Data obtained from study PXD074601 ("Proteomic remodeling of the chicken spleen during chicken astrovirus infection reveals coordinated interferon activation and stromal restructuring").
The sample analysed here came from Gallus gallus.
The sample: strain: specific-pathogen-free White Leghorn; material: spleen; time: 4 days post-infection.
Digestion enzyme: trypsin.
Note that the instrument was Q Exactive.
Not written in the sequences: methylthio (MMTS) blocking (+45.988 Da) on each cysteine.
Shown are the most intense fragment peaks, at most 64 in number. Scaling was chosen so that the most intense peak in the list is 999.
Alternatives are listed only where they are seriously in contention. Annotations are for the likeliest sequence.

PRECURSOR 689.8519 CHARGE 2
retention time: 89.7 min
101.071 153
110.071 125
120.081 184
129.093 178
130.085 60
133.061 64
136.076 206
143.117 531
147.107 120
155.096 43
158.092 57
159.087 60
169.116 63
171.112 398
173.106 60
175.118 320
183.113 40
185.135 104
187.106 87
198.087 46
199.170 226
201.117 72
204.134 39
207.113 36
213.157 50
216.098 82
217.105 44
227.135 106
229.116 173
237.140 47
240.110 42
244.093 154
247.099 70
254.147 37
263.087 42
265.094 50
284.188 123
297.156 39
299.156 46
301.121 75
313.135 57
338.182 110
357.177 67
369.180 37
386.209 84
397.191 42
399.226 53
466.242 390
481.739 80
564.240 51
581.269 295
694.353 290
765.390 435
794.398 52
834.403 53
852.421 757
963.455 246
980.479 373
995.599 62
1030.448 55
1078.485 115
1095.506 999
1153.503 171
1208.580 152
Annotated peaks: y1 at 175.118, y2 at 338.182, y3 at 466.242, y4 at 581.269, y5 at 694.353, y6 at 765.390, y7 at 852.421, y8 at 980.479, y9 at 1095.506, y10 at 1208.580, b2 at 171.112, b4 at 399.226, y1-NH3 at 158.092, y4-NH3 at 564.240, y7-H2O at 834.403, y8-NH3 at 963.455, y8-H2O^2 at 481.739, y9-NH3 at 1078.485, a2 at 143.117, QS-H2O internal at 198.087, QS internal at 216.098, ID internal at 229.116, DQ internal at 244.093, IDQ internal at 357.177, imm. Q at 101.071, imm. Y at 136.076
Putative peptide: GLIDQSALDQYR, probability 0.99
PTMs: none | Molecular formula: C59H95N17O21 | Calculated mass: 1377.6888 Da | Bond coverage: 10 of 11 | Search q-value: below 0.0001 | Residues the ladder does not order: G1-L2